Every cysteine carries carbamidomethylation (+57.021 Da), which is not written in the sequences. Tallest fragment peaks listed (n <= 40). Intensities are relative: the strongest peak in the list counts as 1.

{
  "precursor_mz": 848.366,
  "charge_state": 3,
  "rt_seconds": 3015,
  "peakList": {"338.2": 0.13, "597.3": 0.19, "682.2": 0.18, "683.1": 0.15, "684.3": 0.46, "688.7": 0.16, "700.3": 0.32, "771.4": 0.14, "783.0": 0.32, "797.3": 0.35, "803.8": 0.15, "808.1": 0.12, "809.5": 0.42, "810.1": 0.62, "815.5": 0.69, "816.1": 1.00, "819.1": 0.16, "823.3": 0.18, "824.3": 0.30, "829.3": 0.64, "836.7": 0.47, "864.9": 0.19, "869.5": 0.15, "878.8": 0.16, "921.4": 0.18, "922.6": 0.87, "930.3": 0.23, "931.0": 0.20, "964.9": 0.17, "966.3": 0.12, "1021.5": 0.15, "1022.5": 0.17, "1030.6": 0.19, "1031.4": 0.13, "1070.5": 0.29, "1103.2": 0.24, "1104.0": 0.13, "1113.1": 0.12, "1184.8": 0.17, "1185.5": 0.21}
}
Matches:
  NGSLQSLSVGS(ph)S(ph)PVGSEISMQYR, probability 50%
  NGSLQSLSVGSS(ph)PVGS(ph)EISMQYR, probability 30%
Observed mass: 2542.076 Da
Peaks accounted for for the leading candidate: 338.2 is y2+, 597.3 is y4+, 684.3 is y5+, 700.3 is b7+, 797.3 is y6+, 809.5 is b16++, 816.1 is p-H3PO4+++, 829.3 is y14++, 864.9 is b17-H2O++, 869.5 is b9-NH3+, 878.8 is y15++, 921.4 is b18-H2O++, 922.6 is y16++, 930.3 is b18++ or y17-H3PO4++, 964.9 is b19-H2O++, 1022.5 is y18++, 1030.6 is b20-H2O++, 1070.5 is y9+, 1184.8 is b22++

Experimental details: The sample was sourced from Mus musculus. Conditions of this sample: run type: fraction series; material: testis; extract: phosphopeptides, SCX-IMAC enrichment; fraction: 2. Cleavage enzyme: trypsin. Note that the data were acquired on LTQ Orbitrap with CID fragmentation. MS2 resolution: low (0.5 m/z tolerance).